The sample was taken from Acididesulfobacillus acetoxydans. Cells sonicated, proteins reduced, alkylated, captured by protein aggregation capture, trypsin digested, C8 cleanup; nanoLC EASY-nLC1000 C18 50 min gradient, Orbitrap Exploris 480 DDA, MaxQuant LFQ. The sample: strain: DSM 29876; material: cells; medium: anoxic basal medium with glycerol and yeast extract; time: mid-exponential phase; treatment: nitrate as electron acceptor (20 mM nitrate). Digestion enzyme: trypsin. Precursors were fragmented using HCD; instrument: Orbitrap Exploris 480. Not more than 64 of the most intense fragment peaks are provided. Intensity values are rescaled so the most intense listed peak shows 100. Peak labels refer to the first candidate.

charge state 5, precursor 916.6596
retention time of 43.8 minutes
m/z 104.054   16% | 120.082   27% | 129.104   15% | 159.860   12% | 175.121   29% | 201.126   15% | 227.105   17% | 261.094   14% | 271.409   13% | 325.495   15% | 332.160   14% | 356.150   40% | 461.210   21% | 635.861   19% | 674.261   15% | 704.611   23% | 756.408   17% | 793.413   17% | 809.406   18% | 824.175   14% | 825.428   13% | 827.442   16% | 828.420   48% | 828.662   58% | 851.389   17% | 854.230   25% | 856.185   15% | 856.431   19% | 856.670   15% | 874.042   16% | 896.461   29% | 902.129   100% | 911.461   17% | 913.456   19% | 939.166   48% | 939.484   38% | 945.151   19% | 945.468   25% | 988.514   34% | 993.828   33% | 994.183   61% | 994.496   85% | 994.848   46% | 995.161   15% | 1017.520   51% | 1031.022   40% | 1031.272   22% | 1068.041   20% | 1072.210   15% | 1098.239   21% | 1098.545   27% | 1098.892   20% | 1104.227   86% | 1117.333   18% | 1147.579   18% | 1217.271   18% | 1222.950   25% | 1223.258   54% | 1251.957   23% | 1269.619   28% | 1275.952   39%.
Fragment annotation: 104.054 -> Imm-M, 120.082 -> Imm-F, 175.121 -> y1, 201.126 -> b2, 332.160 -> b3, 356.150 -> internal PEE, 461.210 -> b4, 635.861 -> y10(2+), 756.408 -> b7, 827.442 -> b8, 896.461 -> b9-18, 902.129 -> y22(3+), 993.828 -> y24(3+), 1017.520 -> y25(3+), 1104.227 -> y27(3+), 1269.619 -> b12
Interpretation: ISMEPVVASPEEPYAFQPDDLETIRESYDRLGEEIIERR
How sure: 90%
Other possibilities: none in contention
Modified residues: none
Calculated monoisotopic mass: 4578.2224 Da
Cleavages seen: 11 of 38
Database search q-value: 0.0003
Stretches of unproven order: I1-S2, P5-V7, S9-E12, P13-Y14, F16-Q17, P18-D29, R30-R38